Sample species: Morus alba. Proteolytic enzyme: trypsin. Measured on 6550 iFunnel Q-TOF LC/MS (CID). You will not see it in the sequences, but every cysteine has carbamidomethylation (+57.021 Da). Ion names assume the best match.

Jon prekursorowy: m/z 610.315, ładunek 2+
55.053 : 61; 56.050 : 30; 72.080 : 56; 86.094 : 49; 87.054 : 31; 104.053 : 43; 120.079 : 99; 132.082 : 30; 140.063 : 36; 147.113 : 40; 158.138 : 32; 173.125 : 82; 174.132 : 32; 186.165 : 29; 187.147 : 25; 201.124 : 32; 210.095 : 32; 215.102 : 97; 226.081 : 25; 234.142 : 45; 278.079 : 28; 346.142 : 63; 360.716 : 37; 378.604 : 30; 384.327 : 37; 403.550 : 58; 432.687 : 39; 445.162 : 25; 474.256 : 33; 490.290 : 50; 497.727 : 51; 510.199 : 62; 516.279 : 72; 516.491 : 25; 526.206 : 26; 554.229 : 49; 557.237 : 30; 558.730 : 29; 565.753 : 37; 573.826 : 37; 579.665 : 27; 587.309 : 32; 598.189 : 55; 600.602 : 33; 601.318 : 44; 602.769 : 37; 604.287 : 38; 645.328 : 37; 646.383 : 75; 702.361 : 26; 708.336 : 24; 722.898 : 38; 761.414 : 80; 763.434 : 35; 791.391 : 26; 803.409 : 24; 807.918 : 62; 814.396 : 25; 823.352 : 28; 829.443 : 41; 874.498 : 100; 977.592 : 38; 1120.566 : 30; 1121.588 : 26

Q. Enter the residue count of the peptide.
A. 11 residues in total.

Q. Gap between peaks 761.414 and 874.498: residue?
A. They sit 113.084 apart, and that matches leucine or isoleucine (L/I) (residue mass 113.084).

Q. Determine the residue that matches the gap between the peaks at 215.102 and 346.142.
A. Measured gap 131.040 versus residue mass 131.040: a match to methionine (M).

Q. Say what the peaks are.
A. y6 at 646.383, y7 at 761.414, y8 at 874.498, y10 at 1120.566, b2 at 215.102, b3 at 346.142, p-H2O++ at 601.318, imm(V) at 72.080, imm(L/I) at 86.094, imm(M) at 104.053

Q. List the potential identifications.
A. {"VDMLDGVTITR": 0.90}

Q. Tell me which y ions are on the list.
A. y6, y7, y8 and y10.

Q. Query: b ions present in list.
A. b2 and b3.

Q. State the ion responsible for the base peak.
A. At m/z 874.498 the ion is y8, which denotes the last 8 residues (LDGVTITR), charge 1+.